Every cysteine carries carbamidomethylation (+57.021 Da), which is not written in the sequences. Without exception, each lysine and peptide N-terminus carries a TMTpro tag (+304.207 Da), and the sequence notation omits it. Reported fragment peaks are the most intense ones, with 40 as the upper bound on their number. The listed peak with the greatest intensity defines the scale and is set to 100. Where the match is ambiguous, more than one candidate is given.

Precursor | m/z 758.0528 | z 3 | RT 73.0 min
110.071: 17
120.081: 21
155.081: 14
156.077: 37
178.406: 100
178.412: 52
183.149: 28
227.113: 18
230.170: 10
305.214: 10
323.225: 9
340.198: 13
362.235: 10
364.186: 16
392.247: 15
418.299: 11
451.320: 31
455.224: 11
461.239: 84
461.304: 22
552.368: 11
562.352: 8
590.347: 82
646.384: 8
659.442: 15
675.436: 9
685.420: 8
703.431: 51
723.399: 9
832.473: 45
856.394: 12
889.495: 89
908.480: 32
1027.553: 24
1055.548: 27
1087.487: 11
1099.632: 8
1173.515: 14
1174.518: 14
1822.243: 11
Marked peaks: 156.077 y1, 227.113 y2, 340.198 y3, 455.224 y4, 856.394 y7, 1173.515 y10, 362.235 b1, 461.304 b2, 590.347 b3, 703.431 b4, 832.473 b5, 889.495 b6, 1099.632 b8, 685.420 b4-18, 562.352 a3, 675.436 a4, 155.081 internal GP, 110.071 Imm-H, 305.214 tag ion, 1174.518 y10 iso1
Suggested sequence: GVEIEGPLSTETNWDIAH
Probability correct: 99%
Chemical formula: C94[13C]7H155N23[15N]2O34; Mass error: +1.0 ppm; Explained intensity: 48%; Backbone bonds with an ion: 12 of 17; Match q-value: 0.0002; Protein match: Proteasome subunit beta type-4 (PSMB4, P28070); Precursor neutral mass: 2271.137 Da; Specificity: one end was not made by the enzyme; Residues whose order the peaks leave open: P7-L8, S9-E11, T12-W14

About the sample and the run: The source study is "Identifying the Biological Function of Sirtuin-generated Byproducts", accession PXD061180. Source organism: Homo sapiens. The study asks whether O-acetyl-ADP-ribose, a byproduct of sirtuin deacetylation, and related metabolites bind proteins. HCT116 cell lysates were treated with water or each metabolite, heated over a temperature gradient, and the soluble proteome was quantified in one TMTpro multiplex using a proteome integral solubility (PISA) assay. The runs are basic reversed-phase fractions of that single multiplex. Sample details: strain: HCT116; material: cell lysate; extract: soluble fraction after 48-58 °C heat gradient; multiplexed treatments: water control, O-acetyl-ADP-ribose, ADP-ribose, nicotinamide, NAD, AMP (1 mM each). The digesting enzyme was trypsin. Recorded with HCD fragmentation (instrument: Orbitrap Fusion Lumos).